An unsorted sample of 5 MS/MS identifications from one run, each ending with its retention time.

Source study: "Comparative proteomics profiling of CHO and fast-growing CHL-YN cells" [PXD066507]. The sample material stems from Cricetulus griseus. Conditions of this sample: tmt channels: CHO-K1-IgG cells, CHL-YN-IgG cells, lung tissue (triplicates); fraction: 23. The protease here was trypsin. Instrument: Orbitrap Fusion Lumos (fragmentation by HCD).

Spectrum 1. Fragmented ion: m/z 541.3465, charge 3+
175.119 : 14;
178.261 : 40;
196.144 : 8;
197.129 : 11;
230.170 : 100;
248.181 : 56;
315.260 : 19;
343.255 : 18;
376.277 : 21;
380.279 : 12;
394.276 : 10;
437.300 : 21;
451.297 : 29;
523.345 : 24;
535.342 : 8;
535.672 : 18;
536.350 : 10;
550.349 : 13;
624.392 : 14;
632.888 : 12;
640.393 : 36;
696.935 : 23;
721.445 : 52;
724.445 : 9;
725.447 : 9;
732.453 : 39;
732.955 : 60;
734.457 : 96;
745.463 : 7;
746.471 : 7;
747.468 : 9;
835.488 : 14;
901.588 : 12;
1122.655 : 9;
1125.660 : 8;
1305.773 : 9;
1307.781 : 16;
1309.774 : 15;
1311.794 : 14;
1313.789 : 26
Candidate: [+229.1629]-ISK[+229.1629]NPTFK[+229.1629]
Confidence in the match: 99%
Lower-ranked matches: n/a
Ion assignments:
230.170,whole tag
315.260,a1
343.255,b1
376.277,y1
394.276,b3 2+
451.297,b4 2+
523.345,y2
535.342,precursor-H2O 3+
535.672,precursor-NH3 3+
550.349,b6 2+
624.392,y3
640.393,y7 2+
721.445,y4
835.488,y5
901.588,b4
Elution time: 45.4 minutes

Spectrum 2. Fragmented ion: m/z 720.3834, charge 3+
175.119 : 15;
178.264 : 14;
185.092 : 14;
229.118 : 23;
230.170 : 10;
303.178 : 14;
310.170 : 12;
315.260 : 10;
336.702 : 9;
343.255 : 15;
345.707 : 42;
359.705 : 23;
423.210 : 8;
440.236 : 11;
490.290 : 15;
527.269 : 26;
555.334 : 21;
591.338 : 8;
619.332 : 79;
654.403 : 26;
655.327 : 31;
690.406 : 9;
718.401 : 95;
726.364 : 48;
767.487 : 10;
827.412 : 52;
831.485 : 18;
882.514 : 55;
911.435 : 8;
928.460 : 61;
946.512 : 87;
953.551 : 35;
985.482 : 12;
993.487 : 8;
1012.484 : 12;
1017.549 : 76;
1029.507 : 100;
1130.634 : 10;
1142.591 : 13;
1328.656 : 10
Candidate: [+229.1629]-IM[+15.9949]EVIDAITTTAQSHQR
Confidence in the match: 99%
Lower-ranked matches: n/a
Ion assignments:
175.119,y1
229.118,EV internal
230.170,whole tag
303.178,y2
315.260,a1
343.255,b1
423.210,y3-NH3
440.236,y3
490.290,b2
527.269,y4
555.334,b3-CH4SO
591.338,a3
619.332,b3
654.403,b4-CH4SO
655.327,y5
690.406,a4
718.401,b4
726.364,y6
767.487,b5-CH4SO
827.412,y7
831.485,b5
882.514,b6-CH4SO
911.435,y8-NH3
928.460,y8
946.512,b6
953.551,b7-CH4SO
1012.484,y9-NH3
1017.549,b7
1029.507,y9
1130.634,b8
1142.591,y10
1328.656,y12
Elution time: 72.7 minutes

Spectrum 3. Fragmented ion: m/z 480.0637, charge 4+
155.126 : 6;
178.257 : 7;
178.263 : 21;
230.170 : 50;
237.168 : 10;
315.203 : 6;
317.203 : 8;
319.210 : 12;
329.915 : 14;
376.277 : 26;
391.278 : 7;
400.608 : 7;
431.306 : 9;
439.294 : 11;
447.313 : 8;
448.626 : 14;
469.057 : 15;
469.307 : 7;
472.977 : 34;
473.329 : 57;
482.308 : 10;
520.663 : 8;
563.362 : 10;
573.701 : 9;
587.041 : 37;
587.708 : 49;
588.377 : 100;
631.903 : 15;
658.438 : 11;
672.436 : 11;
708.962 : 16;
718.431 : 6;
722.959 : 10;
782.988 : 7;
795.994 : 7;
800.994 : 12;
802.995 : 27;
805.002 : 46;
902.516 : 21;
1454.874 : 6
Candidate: [+229.1629]-AK[+229.1629]K[+229.1629]PSGSTPK[+229.1629]
Confidence in the match: 99%
Lower-ranked matches: n/a
Ion assignments:
230.170,whole tag
237.168,y2 2+
376.277,y1
400.608,b5 3+
448.626,b7 3+
473.329,y2
482.308,b8 3+
672.436,b7 2+
718.431,y5
722.959,b8 2+
902.516,y7
Elution time: 26.4 minutes

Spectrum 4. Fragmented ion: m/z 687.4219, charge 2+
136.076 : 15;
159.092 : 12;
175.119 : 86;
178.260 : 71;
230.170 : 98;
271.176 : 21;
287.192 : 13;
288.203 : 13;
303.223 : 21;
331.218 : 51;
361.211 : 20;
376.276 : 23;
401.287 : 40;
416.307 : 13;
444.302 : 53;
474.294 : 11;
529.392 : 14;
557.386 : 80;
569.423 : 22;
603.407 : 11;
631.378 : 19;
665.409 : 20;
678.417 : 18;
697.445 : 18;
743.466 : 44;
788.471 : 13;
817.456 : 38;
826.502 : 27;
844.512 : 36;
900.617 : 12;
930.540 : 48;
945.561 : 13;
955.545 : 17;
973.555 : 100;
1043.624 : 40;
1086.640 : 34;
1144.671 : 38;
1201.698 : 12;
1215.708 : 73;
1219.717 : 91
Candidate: [+229.1629]-TLLWTELIR
Confidence in the match: 99%
Lower-ranked matches: n/a
Ion assignments:
159.092,W immonium
175.119,y1
230.170,whole tag
271.176,y2-NH3
288.203,y2
303.223,a1
331.218,b1
401.287,y3
416.307,a2
444.302,b2
529.392,a3
557.386,b3
631.378,y5
678.417,precursor-H2O 2+
743.466,b4
817.456,y6
826.502,b5-H2O
844.512,b5
930.540,y7
945.561,a6
955.545,b6-H2O
973.555,b6
1043.624,y8
1086.640,b7
Elution time: 75.8 minutes

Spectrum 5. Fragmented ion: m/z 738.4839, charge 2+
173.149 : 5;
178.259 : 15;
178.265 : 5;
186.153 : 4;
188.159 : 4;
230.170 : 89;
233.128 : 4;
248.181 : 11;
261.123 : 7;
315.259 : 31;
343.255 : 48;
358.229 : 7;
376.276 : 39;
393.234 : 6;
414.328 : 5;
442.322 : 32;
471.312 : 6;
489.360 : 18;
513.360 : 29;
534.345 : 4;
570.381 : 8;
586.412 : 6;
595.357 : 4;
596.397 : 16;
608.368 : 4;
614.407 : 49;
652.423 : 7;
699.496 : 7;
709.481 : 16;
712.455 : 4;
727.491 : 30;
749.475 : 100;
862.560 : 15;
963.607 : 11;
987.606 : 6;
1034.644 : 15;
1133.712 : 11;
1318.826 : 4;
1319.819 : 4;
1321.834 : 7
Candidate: [+229.1629]-IVATLPYIK[+229.1629]
Confidence in the match: 99%
Lower-ranked matches: n/a
Ion assignments:
230.170,whole tag
233.128,PY-CO internal
261.123,PY internal
315.259,a1
343.255,b1
376.276,y1
414.328,a2
442.322,b2
489.360,y2
513.360,b3
586.412,a4
596.397,b4-H2O
614.407,b4
652.423,y3
699.496,a5
709.481,b5-H2O
727.491,b5
749.475,y4
862.560,y5
963.607,y6
987.606,b7
1034.644,y7
1133.712,y8
Elution time: 66.8 minutes